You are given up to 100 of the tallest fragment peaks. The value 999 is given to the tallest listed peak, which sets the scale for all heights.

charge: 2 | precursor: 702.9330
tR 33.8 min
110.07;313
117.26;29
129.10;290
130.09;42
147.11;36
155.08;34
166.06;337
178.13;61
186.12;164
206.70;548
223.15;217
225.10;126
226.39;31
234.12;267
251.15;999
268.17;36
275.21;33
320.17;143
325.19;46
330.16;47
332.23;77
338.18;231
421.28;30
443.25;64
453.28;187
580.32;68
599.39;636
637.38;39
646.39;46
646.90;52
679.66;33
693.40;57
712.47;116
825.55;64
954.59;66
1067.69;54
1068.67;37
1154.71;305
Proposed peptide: LHSLELLPGIGKK
Match confidence: confident, 99%
Mods: none; Chemical formula: C65H113N17O17; Calculated mass: 1403.8500 Da; Precursor error: +1.0 ppm; Intensity explained: 76%; Backbone bonds with an ion: 10 of 12; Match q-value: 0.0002; Species: Pyrococcus furiosus; Precursor neutral mass: 1403.851 Da; Order not fixed by the main ion series: P8-I10
Peak annotations: 147.11 [y1], 275.21 [y2], 332.23 [y3], 599.39 [y6], 712.47 [y7], 825.55 [y8], 954.59 [y9], 1067.69 [y10], 1154.71 [y11], 646.39 [y12^2], 251.15 [b2], 338.18 [b3], 580.32 [b5], 693.40 [b6], 129.10 [y1-H2O], 130.09 [y1-NH3], 637.38 [y12-H2O^2], 320.17 [b3-H2O], 223.15 [a2], 155.08 [int. PG], 186.12 [int. GK], 225.10 [int. HS], 268.17 [int. LPG], 325.19 [int. PGIG], 330.16 [int. SLE], 443.25 [int. SLEL], 453.28 [int. PGIGK], 110.07 [Imm-H]

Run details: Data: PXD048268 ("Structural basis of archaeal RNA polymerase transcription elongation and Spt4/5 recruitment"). Sampled organism(s): Pyrococcus furiosus. Experimental condition: strain: HisOnly; material: His-tag affinity eluate from cell lysate; genotype: plasmid expressing 6xHis-tag only; treatment: pulldown bait: His-tag only (control); time: 12 hours growth; medium: half-strength SME with yeast extract, peptone, pyruvate; setting: 95 °C, anaerobic. Digest: trypsin. The peptides were measured on Q Exactive HF.